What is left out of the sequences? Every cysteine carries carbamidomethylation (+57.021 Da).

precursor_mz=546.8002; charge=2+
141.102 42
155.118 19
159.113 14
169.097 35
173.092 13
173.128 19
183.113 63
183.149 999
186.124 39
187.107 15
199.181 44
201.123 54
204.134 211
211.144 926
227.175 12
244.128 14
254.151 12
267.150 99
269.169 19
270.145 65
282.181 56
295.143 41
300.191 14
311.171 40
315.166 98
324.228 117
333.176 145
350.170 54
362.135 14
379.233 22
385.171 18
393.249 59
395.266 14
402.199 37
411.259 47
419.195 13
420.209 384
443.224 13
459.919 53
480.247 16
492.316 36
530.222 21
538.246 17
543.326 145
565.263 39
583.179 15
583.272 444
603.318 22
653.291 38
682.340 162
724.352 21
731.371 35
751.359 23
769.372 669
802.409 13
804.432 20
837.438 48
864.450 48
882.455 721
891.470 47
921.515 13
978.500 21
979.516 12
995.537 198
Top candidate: PLISVYSEKG
Certainty: 99%
Other possibilities: none
Modified residues: none
Chemical formula: C50H81N11O16
Precursor mass error: -0.4 ppm
Matched intensity: 84%
Bond coverage: 8 of 9
Protein match: Large ribosomal subunit protein uL4 (RPL4, P36578)
Precursor neutral mass: 1091.586 Da
Stretches of unproven order: K9-G10
Labelled peaks:
ion	m/z
internal IS-28	173.128
internal IS-18	183.113
a2	183.149
y2-18	186.124
y2-17	187.107
internal LI-28	199.181
internal IS	201.123
y2	204.134
b2	211.144
internal LI	227.175
internal ISV-18	282.181
internal ISV	300.191
y3-18	315.166
b3	324.228
y3	333.176
internal SVY	350.170
b4-18	393.249
y4-18	402.199
b4	411.259
y4	420.209
b5-18	492.316
y5-18	565.263
y5	583.272
y6	682.340
y7-18	751.359
y7	769.372
y8-18	864.450
y8	882.455
y9	995.537

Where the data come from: Sample organism: Homo sapiens. These are HCD spectra.